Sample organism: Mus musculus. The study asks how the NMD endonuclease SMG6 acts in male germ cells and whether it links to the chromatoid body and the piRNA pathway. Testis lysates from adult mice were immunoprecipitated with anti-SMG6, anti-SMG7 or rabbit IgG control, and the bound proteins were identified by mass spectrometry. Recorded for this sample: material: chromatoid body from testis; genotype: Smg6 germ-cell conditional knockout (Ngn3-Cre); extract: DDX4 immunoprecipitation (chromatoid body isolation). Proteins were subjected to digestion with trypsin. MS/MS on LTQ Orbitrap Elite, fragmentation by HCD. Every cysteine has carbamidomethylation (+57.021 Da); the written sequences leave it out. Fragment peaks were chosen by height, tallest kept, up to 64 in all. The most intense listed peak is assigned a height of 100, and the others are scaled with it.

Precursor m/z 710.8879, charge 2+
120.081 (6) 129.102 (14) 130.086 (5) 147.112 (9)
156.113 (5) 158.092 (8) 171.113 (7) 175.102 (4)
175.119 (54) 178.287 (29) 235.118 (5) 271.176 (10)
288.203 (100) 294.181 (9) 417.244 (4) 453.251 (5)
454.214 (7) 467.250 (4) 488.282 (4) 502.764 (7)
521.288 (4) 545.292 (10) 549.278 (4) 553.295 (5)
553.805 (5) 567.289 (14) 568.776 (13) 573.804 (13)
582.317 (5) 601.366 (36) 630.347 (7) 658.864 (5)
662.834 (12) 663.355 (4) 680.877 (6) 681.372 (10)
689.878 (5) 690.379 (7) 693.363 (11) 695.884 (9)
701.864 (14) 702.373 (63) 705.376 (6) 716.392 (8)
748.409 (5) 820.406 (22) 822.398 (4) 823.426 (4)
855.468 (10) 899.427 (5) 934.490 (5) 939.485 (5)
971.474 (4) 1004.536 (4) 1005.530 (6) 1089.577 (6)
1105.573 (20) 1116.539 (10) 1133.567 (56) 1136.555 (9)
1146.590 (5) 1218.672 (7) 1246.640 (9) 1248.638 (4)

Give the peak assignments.
175.12: y1 +R
288.20: y2 +L
417.24: y3 +E
488.28: y4 +A
601.37: y5 +L
716.39: y6 +D
553.81: y9 2+ +PHR
582.32: y10 2+ +G
549.28: b6
705.38: b7 +R
820.41: b8 +D
467.25: b9 2+ +L
1004.54: b10 +A
502.76: b10 2+
1133.57: b11 +E
567.29: b11 2+
1246.64: b12 +L
158.09: y1-NH3
271.18: y2-NH3
855.47: y7-NH3
1089.58: y9-NH3
545.29: y9-NH3 2+
1146.59: y10-NH3
573.80: y10-NH3 2+
630.35: y11-NH3 2+
658.86: y12-NH3 2+
1116.54: b11-NH3
1105.57: a11
702.37: precursor-NH3 2+
171.11: int GL
235.12: int PH

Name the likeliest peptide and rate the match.
- SGLGPHRDLAELR [secure, 99%]

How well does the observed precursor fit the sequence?
+2.1 ppm, based on a calculated m/z of 710.8864.

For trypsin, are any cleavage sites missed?
n = 1; after R7.